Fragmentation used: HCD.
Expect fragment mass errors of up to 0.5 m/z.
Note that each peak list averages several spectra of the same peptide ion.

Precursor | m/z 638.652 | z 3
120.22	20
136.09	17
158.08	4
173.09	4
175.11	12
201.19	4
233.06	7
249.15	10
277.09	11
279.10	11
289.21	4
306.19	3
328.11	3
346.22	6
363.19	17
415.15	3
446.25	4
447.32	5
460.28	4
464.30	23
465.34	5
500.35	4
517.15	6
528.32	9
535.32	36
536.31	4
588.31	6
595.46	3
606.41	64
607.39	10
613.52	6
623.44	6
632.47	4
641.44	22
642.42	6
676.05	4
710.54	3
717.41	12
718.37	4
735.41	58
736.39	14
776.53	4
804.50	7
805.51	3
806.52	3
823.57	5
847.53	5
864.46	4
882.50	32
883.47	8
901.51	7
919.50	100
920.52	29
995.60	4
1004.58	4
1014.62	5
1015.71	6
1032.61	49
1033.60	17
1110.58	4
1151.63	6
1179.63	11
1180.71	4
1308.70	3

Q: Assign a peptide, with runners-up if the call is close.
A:
1. ERELIYDLFEAATGMR - near certain, 99%

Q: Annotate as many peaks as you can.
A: 120.22 Imm-F | 136.09 Imm-Y | 175.11 y1 | 289.21 y2-NH3 | 306.19 y2 | 346.22 y3-NH3 | 363.19 y3 | 415.15 b3 | 446.25 y4-H2O | 447.32 y4-NH3 | 460.28 b7^2 | 464.30 y4 | 465.34 y4+i | 500.35 a4 | 528.32 b4 | 535.32 y5 | 536.31 y5+i | 588.31 y6-H2O | 606.41 y6 | 607.39 y6+i | 623.44 b5-H2O | 641.44 b5 | 642.42 b5+i | 735.41 y7 | 736.39 y7+i | 804.50 b6 | 805.51 b6+i | 864.46 y8-H2O | 882.50 y8 | 883.47 y8+i | 901.51 b7-H2O | 919.50 b7 | 920.52 b7+i | 995.60 y9 | 1014.62 b8-H2O | 1032.61 b8 | 1033.60 b8+i | 1110.58 y10 | 1179.63 b9 | 1180.71 b9+i | 1308.70 b10

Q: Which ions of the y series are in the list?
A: y1, y2, y3, y4, y5, y6, y7, y8, y9 and y10.

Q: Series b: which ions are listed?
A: b3, b4, b5, b6, b7, b8, b9 and b10.

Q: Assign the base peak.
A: The m/z 919.50 peak is b7, meaning the first 7 residues (ERELIYD), charge 1+.